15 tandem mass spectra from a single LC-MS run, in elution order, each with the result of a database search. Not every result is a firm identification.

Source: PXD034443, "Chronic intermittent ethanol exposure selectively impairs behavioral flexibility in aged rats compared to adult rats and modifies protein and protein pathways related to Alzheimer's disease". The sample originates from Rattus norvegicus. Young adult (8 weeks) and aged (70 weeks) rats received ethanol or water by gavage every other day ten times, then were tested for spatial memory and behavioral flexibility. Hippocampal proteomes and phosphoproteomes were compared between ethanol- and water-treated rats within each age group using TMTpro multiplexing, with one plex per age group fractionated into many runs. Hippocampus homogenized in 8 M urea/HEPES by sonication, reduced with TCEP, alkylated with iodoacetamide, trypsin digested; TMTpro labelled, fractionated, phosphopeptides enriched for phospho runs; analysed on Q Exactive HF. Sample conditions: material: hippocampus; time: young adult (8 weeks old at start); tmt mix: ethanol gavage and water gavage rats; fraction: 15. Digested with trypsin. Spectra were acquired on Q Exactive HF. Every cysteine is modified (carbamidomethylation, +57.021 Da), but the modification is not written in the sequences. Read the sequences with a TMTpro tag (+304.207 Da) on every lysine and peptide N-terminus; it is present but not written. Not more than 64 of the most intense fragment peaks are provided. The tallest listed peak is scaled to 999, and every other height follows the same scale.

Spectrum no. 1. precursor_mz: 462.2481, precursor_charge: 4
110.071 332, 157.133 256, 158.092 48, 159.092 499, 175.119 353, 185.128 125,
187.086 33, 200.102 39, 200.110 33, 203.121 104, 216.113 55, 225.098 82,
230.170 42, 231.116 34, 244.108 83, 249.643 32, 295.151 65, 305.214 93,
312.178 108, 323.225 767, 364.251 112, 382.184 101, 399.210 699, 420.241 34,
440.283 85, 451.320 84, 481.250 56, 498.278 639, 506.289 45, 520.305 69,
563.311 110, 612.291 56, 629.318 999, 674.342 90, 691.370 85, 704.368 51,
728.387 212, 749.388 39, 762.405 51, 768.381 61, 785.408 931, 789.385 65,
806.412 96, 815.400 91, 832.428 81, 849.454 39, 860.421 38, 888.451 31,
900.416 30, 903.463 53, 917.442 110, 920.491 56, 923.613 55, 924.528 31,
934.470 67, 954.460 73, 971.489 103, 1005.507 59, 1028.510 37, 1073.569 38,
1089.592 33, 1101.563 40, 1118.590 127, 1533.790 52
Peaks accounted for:
y1: 175.119
y2: 312.178
y3: 399.210
y3(2+): 200.110
y4: 498.278
y4(2+): 249.643
y5: 629.318
y6: 728.387
y7: 785.408
y8: 971.489
y9: 1028.510
b8: 1118.590
y1-NH3: 158.092
y2-NH3: 295.151
y3-NH3: 382.184
y4-NH3: 481.250
y5-NH3: 612.291
y7-NH3: 768.381
y8-NH3: 954.460
b8-NH3: 1101.563
int AQ: 200.102
int VM-CO: 203.121
int GW-CO: 216.113
int SH: 225.098
int VM: 231.116
int GW: 244.108
imm. H: 110.071
imm. W: 159.092
cleaved tag: 305.214
Call: LAQSNGWGVMVSHR (0.99)
Calculated mass: 1844.9640 Da
Neutral mass: 1844.963 Da

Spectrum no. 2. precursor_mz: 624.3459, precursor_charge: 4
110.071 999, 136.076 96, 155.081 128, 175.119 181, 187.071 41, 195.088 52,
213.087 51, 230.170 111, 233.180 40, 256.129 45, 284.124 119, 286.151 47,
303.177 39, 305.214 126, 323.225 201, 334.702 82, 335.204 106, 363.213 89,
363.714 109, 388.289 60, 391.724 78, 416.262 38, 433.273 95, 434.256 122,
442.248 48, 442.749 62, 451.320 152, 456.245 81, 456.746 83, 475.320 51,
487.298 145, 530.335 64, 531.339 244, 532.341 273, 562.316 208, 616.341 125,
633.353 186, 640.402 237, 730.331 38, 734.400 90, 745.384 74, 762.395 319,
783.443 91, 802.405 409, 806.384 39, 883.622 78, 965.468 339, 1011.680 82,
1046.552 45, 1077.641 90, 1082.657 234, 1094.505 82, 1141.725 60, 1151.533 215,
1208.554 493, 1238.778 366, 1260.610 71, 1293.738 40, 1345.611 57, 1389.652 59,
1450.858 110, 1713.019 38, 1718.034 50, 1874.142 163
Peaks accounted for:
y1: 451.320
y2: 883.622
y3: 1011.680
b1: 433.273
b2: 562.316
b3: 633.353
b4: 762.395
a4: 734.400
cleaved tag: 305.214
Call: QEAEPGEPDPEQKK (0.90)
Calculated mass: 2493.3533 Da
Neutral mass: 2493.354 Da

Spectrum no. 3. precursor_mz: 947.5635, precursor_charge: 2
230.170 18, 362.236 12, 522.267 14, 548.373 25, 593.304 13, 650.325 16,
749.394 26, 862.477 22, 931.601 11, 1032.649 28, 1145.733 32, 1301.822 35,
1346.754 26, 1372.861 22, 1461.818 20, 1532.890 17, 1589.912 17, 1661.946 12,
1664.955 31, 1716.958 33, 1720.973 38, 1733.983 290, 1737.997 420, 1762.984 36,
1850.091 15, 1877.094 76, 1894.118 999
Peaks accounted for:
y2: 548.373
y5: 931.601
y6: 1032.649
y7: 1145.733
y9: 1301.822
y10: 1372.861
y11: 1532.890
b1: 362.236
b2: 522.267
b3: 593.304
b4: 650.325
b5: 749.394
b6: 862.477
b10: 1346.754
p: 1894.118
Call: GCAGVITLNRPK (0.90)
Calculated mass: 1893.1115 Da
Neutral mass: 1893.112 Da

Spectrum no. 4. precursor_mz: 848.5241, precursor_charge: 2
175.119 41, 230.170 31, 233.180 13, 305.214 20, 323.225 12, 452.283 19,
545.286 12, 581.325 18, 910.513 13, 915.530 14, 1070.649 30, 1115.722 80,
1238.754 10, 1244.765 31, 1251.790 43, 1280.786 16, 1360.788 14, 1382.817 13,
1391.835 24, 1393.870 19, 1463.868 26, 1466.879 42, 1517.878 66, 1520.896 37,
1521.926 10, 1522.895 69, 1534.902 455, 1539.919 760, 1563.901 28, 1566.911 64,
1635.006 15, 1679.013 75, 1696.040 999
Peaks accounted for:
y1: 175.119
y7: 1115.722
y8: 1244.765
b1: 452.283
b2: 581.325
b4: 1070.649
b6: 1280.786
b7: 1393.870
b8: 1521.926
p: 1696.040
cleaved tag: 305.214
Call: FEGKPLLQR (0.90)
Calculated mass: 1695.0329 Da
Neutral mass: 1695.034 Da

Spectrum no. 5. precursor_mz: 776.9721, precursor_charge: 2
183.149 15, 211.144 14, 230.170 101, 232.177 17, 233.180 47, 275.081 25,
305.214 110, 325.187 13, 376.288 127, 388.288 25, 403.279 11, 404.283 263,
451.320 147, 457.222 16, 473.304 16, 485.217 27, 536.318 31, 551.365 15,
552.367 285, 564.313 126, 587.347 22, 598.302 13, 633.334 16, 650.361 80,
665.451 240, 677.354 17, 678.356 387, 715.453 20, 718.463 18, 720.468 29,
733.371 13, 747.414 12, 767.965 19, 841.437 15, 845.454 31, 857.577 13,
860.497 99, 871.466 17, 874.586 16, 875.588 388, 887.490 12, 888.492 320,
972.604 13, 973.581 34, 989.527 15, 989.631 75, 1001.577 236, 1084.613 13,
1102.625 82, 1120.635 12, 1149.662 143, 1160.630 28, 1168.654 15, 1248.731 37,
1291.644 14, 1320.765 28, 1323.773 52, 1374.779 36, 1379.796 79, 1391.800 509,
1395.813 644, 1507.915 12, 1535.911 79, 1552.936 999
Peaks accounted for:
y1: 451.320
y2: 552.367
y3: 665.451
y5: 875.588
y6: 989.631
y7: 1149.662
b1: 404.283
b2: 564.313
b3: 678.356
b5: 888.492
b6: 1001.577
b7: 1102.625
y5-H2O: 857.577
y6-NH3: 972.604
b5-NH3: 871.466
b7-H2O: 1084.613
a1: 376.288
a2: 536.318
a3: 650.361
a5: 860.497
a6: 973.581
p-H2O(2+): 767.965
p: 1552.936
int PI-CO: 183.149
int PI: 211.144
int CN: 275.081
int NPI: 325.187
int CNPI: 485.217
cleaved tag: 305.214
Call: VCNPIITK (0.99)
Calculated mass: 1551.9304 Da
Neutral mass: 1551.930 Da

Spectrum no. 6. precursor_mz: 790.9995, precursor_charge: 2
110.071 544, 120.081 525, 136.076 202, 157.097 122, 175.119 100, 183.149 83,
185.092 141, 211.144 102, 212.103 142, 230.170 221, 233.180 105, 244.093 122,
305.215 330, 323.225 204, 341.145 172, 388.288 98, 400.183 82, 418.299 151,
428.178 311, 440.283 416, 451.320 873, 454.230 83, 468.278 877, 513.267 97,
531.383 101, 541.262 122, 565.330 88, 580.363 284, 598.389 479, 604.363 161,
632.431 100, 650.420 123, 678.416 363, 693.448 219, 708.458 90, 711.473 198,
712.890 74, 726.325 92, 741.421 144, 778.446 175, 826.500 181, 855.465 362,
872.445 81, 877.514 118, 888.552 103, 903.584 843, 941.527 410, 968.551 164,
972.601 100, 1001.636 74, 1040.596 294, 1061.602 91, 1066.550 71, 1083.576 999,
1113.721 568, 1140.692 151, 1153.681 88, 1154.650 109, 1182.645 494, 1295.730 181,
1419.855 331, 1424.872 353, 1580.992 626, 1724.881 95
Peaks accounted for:
y1: 451.320
y2: 580.363
y3: 693.448
y5: 903.584
y7: 1113.721
b1: 468.278
b2: 565.330
b3: 678.416
b5: 888.552
b6: 1001.636
a1: 440.283
a3: 650.420
p: 1580.992
imm. Y: 136.076
cleaved tag: 305.215
Call: YPLPLIEK (0.99)
Calculated mass: 1579.9835 Da
Neutral mass: 1579.984 Da

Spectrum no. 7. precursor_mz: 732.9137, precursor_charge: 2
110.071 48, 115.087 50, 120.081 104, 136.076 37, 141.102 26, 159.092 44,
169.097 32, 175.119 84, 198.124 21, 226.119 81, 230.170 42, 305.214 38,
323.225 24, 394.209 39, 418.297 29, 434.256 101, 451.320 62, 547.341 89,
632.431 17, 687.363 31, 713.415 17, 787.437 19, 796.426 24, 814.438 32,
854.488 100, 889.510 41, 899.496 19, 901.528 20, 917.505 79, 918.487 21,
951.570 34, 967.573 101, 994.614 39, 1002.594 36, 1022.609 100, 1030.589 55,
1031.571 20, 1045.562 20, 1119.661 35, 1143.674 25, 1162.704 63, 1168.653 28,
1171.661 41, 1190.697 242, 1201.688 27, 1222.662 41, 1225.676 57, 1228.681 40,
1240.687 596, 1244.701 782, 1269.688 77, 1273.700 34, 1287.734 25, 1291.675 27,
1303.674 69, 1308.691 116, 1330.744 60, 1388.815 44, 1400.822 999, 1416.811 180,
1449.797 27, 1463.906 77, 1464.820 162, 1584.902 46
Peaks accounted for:
y1: 175.119
y7: 918.487
y8: 1031.571
b1: 434.256
b2: 547.341
b5: 917.505
b6: 1030.589
b7: 1143.674
y7-CH4SO: 854.488
y8-CH4SO: 967.573
b4-H2O: 713.415
b5-H2O: 899.496
a5: 889.510
a6: 1002.594
p: 1464.820
imm. W: 159.092
cleaved tag: 305.214
Call: ELPSWILM(ox)R (0.90)
Calculated mass: 1463.8131 Da
Neutral mass: 1463.813 Da

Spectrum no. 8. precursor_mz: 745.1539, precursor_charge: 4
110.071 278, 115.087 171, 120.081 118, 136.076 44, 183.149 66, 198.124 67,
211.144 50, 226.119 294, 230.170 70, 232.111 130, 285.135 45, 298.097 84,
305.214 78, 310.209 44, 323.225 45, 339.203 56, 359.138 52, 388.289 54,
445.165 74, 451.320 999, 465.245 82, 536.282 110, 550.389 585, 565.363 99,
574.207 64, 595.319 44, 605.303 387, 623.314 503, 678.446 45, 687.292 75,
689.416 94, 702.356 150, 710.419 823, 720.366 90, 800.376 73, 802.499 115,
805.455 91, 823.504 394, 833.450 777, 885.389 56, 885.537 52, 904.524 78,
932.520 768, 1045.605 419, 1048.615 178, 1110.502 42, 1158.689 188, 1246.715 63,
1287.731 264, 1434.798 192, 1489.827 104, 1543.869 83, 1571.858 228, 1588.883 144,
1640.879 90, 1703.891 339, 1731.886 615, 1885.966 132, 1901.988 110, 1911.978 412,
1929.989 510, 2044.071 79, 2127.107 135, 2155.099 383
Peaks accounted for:
y1: 451.320
y2: 550.389
y3: 710.419
y4: 823.504
y6: 1048.615
y8: 1246.715
b1: 465.245
b2: 536.282
b3: 623.314
b4: 720.366
b5: 833.450
b6: 932.520
b7: 1045.605
b8: 1158.689
b9: 1287.731
b10: 1434.798
b11: 1571.858
b12: 1731.886
b14: 1929.989
b16: 2155.099
b3-H2O: 605.303
b4-H2O: 702.356
b14-H2O: 1911.978
a3: 595.319
a5: 805.455
a6: 904.524
a11: 1543.869
a12: 1703.891
a14: 1901.988
a16: 2127.107
int PL-CO: 183.149
int PQ-CO: 198.124
int PL: 211.144
int PQ: 226.119
int FH: 285.135
int HC: 298.097
int PQI: 339.203
int CPT: 359.138
int FHC: 445.165
int EFHC: 574.207
imm. H: 110.071
imm. F: 120.081
cleaved tag: 305.214
Call: CASPLVLLEFHCPTPQICVK (0.99)
Calculated mass: 2976.5885 Da
Neutral mass: 2976.586 Da

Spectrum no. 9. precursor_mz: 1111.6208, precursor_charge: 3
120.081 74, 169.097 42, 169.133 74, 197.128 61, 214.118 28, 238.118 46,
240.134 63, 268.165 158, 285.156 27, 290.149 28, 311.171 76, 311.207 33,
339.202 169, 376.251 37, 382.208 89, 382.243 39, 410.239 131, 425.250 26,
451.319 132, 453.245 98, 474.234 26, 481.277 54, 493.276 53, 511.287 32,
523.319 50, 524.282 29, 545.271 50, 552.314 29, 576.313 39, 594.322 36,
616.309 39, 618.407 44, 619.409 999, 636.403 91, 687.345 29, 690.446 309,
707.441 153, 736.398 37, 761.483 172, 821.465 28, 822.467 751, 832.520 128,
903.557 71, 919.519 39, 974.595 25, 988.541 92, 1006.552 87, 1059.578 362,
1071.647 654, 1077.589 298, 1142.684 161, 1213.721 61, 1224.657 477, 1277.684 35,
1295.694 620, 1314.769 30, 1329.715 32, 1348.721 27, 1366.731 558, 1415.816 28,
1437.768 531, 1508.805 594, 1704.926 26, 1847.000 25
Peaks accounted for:
y1: 451.319
y3: 619.409
y4: 690.446
y5: 761.483
y6: 832.520
y7: 903.557
y8: 974.595
y9: 1071.647
y10: 1142.684
y11: 1213.721
y12: 1314.769
y13: 1415.816
b1: 376.251
b2: 523.319
b3: 636.403
b4: 707.441
b5: 822.467
b6: 919.519
b7: 1006.552
b8: 1077.589
b9: 1224.657
b10: 1295.694
b11: 1366.731
b12: 1437.768
b13: 1508.805
b15: 1704.926
b17: 1847.000
b7-H2O: 988.541
b8-H2O: 1059.578
b10-H2O: 1277.684
b11-H2O: 1348.721
int AP: 169.097
int PV-CO: 169.133
int PV: 197.128
int AAA: 214.118
int AAP: 240.134
int APV: 268.165
int AAAA: 285.156
int AFA: 290.149
int AAAP: 311.171
int AAPV: 339.202
int PAAAA: 382.208
int PVAAA: 410.239
int PAAAAA: 453.245
int PSAFA: 474.234
int PVAAAT: 511.287
int PSAFAA: 545.271
imm. F: 120.081
Call: AFLADPSAFAAAAPVAAATTAAPAAAAAPAK (0.99)
Calculated mass: 3331.8426 Da
Neutral mass: 3331.841 Da

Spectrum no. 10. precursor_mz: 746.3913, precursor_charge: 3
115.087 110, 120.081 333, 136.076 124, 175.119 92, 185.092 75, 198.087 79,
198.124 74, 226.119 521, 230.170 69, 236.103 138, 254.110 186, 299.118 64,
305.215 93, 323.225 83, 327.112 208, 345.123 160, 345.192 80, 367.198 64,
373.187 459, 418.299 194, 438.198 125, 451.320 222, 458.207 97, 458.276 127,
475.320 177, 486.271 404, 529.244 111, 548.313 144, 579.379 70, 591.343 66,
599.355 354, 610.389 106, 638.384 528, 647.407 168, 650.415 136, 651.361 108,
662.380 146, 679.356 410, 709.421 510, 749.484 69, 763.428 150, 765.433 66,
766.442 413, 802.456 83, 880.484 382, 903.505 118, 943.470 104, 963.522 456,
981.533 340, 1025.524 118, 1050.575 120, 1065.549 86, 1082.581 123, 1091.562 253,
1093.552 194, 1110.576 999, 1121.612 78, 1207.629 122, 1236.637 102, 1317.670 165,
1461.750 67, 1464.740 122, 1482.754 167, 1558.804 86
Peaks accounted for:
y1: 175.119
y6: 802.456
y7: 903.505
y8: 1050.575
y9: 1121.612
y10: 1236.637
y12: 1461.750
y13: 1558.804
b2: 548.313
b3: 679.356
a3: 651.361
imm. F: 120.081
cleaved tag: 305.215
Call: WGMPPQDAFTTQWLVR (0.90)
Calculated mass: 2236.1424 Da
Neutral mass: 2236.152 Da

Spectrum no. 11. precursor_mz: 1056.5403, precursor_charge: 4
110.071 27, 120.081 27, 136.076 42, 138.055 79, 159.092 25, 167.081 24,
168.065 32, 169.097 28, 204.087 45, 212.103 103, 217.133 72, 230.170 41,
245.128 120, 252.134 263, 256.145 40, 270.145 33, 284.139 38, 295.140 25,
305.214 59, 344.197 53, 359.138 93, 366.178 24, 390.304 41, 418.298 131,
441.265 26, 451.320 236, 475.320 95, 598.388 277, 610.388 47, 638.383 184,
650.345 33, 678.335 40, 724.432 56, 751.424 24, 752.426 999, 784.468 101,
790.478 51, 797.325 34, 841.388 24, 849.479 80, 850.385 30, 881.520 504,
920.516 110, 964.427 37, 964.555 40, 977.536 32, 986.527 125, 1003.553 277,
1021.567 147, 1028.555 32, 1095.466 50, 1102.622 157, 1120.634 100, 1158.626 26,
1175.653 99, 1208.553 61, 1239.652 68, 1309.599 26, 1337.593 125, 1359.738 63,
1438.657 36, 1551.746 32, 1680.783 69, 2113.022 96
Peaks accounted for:
y1: 451.320
y2: 598.388
y3: 784.468
y4: 881.520
y4(2+): 441.265
y5: 1028.555
y7: 1239.652
b1: 418.298
b2: 475.320
b3: 638.383
b4: 752.426
b5: 849.479
b6: 920.516
b7: 1021.567
b8: 1120.634
y5-CH4SO: 964.555
y7-CH4SO: 1175.653
y9-CH4SO: 1359.738
b7-H2O: 1003.553
b8-H2O: 1102.622
a1: 390.304
a3: 610.388
a4: 724.432
int PA: 169.097
int NP: 212.103
int PF-CO: 217.133
int PF: 245.128
int PAT-H2O: 252.134
int PW-CO: 256.145
int PAT: 270.145
int PW: 284.139
int VPF: 344.197
int PNM(ox): 359.138
int PISGWH: 678.335
imm. H: 110.071
imm. F: 120.081
imm. Y: 136.076
imm. W: 159.092
cleaved tag: 305.214
Call: IGYNPATVPFVPISGWHGDNMLEPSPNM(ox)PWFK (0.90)
Calculated mass: 4222.1306 Da
Neutral mass: 4222.132 Da

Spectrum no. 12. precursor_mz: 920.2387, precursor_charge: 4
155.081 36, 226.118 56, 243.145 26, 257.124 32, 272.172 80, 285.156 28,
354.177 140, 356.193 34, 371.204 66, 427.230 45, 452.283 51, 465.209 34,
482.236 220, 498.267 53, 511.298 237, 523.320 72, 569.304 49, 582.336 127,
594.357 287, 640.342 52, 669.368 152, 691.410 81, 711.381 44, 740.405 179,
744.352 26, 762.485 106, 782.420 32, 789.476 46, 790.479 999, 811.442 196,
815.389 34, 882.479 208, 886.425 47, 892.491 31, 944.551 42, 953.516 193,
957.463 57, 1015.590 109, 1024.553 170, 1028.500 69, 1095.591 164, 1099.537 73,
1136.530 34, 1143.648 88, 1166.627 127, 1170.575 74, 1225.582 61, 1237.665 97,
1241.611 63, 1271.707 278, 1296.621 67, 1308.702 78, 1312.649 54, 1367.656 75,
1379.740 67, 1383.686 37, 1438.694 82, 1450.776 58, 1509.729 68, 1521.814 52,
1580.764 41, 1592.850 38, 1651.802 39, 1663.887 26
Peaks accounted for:
y2: 272.172
y5: 511.298
y6: 582.336
y7: 669.368
y8: 740.405
y9: 811.442
y10: 882.479
y11: 953.516
y12: 1024.553
y13: 1095.591
y14: 1166.627
y15: 1237.665
y16: 1308.702
y17: 1379.740
y18: 1450.776
y19: 1521.814
y20: 1592.850
y21: 1663.887
b1: 452.283
b2: 523.320
b3: 594.357
b4: 691.410
b5: 790.479
b7: 944.551
b8: 1015.590
b9: 1143.648
b10: 1271.707
a5: 762.485
int PG: 155.081
int QP: 226.118
int QQ: 257.124
int AAAA: 285.156
int QQP: 354.177
int PGAQQ: 482.236
Call: FAAPVPGAQQPSASASTAAAAAAAAAAAAAAAASAPAAPR (0.99)
Calculated mass: 3676.9246 Da
Neutral mass: 3676.926 Da

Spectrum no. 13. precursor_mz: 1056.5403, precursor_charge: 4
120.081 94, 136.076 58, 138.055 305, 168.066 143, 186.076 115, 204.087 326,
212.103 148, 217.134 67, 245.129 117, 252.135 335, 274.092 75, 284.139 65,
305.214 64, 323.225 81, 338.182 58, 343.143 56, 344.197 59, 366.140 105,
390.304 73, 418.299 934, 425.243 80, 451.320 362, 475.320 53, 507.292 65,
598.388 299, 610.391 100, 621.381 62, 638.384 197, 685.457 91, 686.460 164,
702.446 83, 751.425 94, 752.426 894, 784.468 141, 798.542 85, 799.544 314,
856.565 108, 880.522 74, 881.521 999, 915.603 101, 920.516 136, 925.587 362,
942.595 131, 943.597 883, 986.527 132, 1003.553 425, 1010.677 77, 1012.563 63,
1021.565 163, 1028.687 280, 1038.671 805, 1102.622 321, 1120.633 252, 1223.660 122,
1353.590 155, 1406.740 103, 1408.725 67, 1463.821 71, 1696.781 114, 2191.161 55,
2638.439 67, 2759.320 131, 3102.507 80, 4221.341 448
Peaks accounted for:
y1: 451.320
y2: 598.388
y3: 784.468
y4: 881.521
y5: 1012.563
y7: 1223.660
b1: 418.299
b2: 475.320
b3: 638.384
b4: 752.426
b6: 920.516
b7: 1021.565
b8: 1120.633
b11: 1463.821
b7-H2O: 1003.553
b8-H2O: 1102.622
a1: 390.304
a3: 610.391
int NP: 212.103
int PF-CO: 217.134
int PF: 245.129
int PW: 284.139
int PNM: 343.143
int VPF: 344.197
imm. F: 120.081
imm. Y: 136.076
cleaved tag: 305.214
Call: IGYNPATVPFVPISGWHGDNM(ox)LEPSPNMPWFK (0.90)
Calculated mass: 4222.1306 Da
Neutral mass: 4222.132 Da

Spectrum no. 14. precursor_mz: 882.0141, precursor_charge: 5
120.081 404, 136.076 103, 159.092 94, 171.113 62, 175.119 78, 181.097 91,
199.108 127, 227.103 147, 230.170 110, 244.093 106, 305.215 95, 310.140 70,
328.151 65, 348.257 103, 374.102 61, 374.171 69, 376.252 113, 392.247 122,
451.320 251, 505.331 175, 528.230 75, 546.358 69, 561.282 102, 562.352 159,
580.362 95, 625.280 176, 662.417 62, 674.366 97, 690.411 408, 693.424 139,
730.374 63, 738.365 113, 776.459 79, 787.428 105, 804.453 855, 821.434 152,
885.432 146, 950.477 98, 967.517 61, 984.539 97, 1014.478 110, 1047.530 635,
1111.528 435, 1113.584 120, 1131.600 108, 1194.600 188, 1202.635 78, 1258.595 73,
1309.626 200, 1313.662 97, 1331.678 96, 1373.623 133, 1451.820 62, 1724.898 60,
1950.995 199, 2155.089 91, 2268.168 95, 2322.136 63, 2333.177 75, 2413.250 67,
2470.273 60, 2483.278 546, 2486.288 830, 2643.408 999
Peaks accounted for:
y1: 175.119
y5: 625.280
y6: 738.365
y7: 885.432
y8: 1014.478
y9: 1111.528
y10: 1258.595
y11: 1373.623
b1: 392.247
b2: 505.331
b3: 562.352
b4: 690.411
b5: 804.453
b8: 1131.600
b9: 1202.635
b10: 1331.678
y5-CH4SO: 561.282
y6-CH4SO: 674.366
y7-CH4SO: 821.434
y8-CH4SO: 950.477
y9-CH4SO: 1047.530
y10-CH4SO: 1194.600
y11-CH4SO: 1309.626
b5-NH3: 787.428
b7-H2O: 984.539
b8-H2O: 1113.584
b10-H2O: 1313.662
a4: 662.417
a5: 776.459
int ADG: 244.093
int PTE-H2O: 310.140
int PTE: 328.151
int FPE: 374.171
int PTEAE: 528.230
imm. F: 120.081
cleaved tag: 305.215
Call: SLGQNPTEAELQDM(ox)INEVDADGNGTIDFPEFLTMM(ox)AR (0.55) / SLGQNPTEAELQDM(ox)INEVDADGNGTIDFPEFLTM(ox)MAR (0.35)
Neutral mass: 4405.034 Da

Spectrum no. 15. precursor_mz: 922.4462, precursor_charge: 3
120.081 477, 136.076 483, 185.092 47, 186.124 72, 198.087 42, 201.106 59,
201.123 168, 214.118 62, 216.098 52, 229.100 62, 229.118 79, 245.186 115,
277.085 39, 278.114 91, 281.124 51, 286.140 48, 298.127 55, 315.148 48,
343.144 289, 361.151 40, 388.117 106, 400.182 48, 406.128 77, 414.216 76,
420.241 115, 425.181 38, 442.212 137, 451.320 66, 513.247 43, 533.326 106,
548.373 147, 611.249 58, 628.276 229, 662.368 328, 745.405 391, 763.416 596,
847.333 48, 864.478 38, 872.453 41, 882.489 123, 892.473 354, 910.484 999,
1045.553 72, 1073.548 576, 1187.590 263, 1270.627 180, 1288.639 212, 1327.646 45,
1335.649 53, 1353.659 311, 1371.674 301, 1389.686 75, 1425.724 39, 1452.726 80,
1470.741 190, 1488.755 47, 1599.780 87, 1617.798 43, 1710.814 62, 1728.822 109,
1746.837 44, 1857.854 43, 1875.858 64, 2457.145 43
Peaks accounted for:
y2: 245.186
y8: 872.453
b1: 420.241
b2: 533.326
b3: 662.368
b4: 763.416
b5: 910.484
b6: 1073.548
b7: 1187.590
b8: 1288.639
b9: 1389.686
b10: 1488.755
b11: 1617.798
b12: 1746.837
b4-H2O: 745.405
b5-H2O: 892.473
b8-H2O: 1270.627
b9-H2O: 1371.674
b10-H2O: 1470.741
b11-H2O: 1599.780
b12-H2O: 1728.822
b13-H2O: 1875.858
b19-CH4SO: 2457.145
a5: 882.489
a6: 1045.553
int NV-CO: 186.124
int NT-H2O: 198.087
int PM-CO: 201.106
int TV: 201.123
int NV: 214.118
int NT: 216.098
int PM: 229.100
int VE: 229.118
int EM(ox): 277.085
int YN: 278.114
int VAD: 286.140
int PMN: 343.144
int EEM(ox)-H2O: 388.117
int NVAD: 400.182
int EEM(ox): 406.128
int FYN: 425.181
int PMNV: 442.212
int PMNVA: 513.247
int PMNVAD: 628.276
imm. F: 120.081
imm. Y: 136.076
Call: DIETFYNTTVEEM(ox)PMNVADLI (0.98)
Calculated mass: 2764.3148 Da
Neutral mass: 2764.317 Da